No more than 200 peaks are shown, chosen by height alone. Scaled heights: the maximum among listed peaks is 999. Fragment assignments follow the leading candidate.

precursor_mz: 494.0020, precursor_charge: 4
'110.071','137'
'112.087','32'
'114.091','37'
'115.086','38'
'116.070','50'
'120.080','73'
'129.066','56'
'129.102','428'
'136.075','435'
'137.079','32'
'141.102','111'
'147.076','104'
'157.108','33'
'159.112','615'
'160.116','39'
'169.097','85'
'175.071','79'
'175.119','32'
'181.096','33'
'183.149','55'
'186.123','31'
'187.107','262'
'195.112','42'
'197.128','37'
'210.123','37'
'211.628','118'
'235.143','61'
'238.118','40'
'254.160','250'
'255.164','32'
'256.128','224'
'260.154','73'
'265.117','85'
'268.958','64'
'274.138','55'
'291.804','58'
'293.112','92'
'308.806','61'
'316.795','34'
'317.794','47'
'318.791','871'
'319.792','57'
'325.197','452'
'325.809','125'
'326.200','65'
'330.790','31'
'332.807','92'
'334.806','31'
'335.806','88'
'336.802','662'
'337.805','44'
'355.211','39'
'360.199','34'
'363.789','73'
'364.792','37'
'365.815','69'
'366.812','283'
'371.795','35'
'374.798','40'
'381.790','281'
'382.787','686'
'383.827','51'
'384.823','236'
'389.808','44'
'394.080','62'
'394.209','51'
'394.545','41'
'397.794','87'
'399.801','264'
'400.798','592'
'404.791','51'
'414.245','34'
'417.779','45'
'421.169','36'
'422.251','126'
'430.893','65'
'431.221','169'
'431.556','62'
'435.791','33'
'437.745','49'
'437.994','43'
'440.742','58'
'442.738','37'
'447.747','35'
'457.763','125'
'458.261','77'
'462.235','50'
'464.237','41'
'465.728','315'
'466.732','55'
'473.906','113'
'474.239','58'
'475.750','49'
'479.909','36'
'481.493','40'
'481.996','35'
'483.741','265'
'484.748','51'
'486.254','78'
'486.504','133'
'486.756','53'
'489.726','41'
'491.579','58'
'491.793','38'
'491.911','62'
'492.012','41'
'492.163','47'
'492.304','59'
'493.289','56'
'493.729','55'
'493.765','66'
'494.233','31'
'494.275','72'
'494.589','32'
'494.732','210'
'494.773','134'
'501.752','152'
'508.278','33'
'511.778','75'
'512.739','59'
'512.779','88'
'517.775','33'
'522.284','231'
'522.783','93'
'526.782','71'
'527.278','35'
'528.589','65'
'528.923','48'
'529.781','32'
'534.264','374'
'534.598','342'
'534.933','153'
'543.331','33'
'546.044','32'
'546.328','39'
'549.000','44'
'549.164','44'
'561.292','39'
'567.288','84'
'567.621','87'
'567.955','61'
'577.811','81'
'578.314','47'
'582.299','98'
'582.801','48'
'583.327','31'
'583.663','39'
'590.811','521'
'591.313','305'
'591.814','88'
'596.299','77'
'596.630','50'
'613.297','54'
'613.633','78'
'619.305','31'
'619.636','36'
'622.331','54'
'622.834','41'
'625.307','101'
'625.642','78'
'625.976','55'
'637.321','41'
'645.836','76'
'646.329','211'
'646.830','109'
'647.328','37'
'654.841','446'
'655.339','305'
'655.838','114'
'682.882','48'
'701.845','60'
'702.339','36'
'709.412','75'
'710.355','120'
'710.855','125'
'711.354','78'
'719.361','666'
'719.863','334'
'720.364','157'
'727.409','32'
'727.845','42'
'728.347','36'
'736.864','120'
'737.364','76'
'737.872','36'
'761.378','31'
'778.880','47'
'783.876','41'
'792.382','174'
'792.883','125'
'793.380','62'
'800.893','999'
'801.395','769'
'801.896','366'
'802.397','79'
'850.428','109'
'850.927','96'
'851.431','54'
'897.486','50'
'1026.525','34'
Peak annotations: y1 = 147.076, y3 = 360.199, y7^2+ = 414.245, y8^2+ = 457.763, y9^2+ = 522.284, y10^2+ = 590.811, y10^3+ = 394.209, y11^2+ = 654.841, y12^2+ = 719.361, y12^3+ = 479.909, y13^2+ = 800.893, y13^3+ = 534.264, y14^2+ = 850.428, y14^3+ = 567.288, y15^3+ = 596.299, y16^3+ = 625.307, b2 = 187.107, b3 = 274.138, y1-18 = 129.066, y6-17 = 709.412, y6-17^2+ = 355.211, y8-17 = 897.486, y9-17 = 1026.525, y10-17^2+ = 582.299, y11-18^2+ = 645.836, y11-17^2+ = 646.329, y12-18^2+ = 710.355, y12-17^2+ = 710.855, y13-17^2+ = 792.382, b2-18 = 169.097, b3-18 = 256.128, a2 = 159.112, internal SS = 175.071, internal YE-28 = 265.117, internal YE = 293.112, internal YEQ = 421.169, H immonium = 110.071, R-17 immonium = 112.087, Y immonium = 136.075, Y immonium 13C = 137.079, a2 13C = 160.116, y10^3+ 13C = 394.545, y8^2+ 13C = 458.261, y9^2+ 13C = 522.783, y13^3+ 13C = 534.598, y13^3+ 13C2 = 534.933, y14^3+ 13C = 567.621, y14^3+ 13C2 = 567.955, y10-17^2+ 13C = 582.801, y10^2+ 13C = 591.313, y10^2+ 13C2 = 591.814, y15^3+ 13C = 596.630, y16^3+ 13C = 625.642, y16^3+ 13C2 = 625.976, y11-17^2+ 13C = 646.830, y11-17^2+ 13C2 = 647.328, y11^2+ 13C = 655.339, y11^2+ 13C2 = 655.838, y12-17^2+ 13C = 711.354, y12^2+ 13C = 719.863, y12^2+ 13C2 = 720.364, y13-17^2+ 13C = 792.883, y13-17^2+ 13C2 = 793.380, y13^2+ 13C = 801.395, y13^2+ 13C2 = 801.896, y13^2+ 13C3 = 802.397, y14^2+ 13C = 850.927, y14^2+ 13C2 = 851.431
Best candidate: VSSVYEQHESTPLRGRQ
Confidence in the match: 0.99
Also possible: none close
Modified residues: none
Elemental formula: C83H133N27O29
Monoisotopic mass: 1971.9763 Da
Error: +1.3 ppm
Share of listed intensity explained: 48%
Cleavages seen: 12 of 16
Order not shown by the fragments: T11-R14, G15-R16

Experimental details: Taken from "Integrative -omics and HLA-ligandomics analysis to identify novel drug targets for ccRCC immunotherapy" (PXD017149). The sample was prepared from Homo sapiens. Experimental condition: material: tumor tissue; clinical group: clear cell renal cell carcinoma; extract: HLA class II peptides (Tü39 and L243 immunoprecipitation). The experiment did not involve protease digestion of the sample. Setup: LTQ Orbitrap, HCD.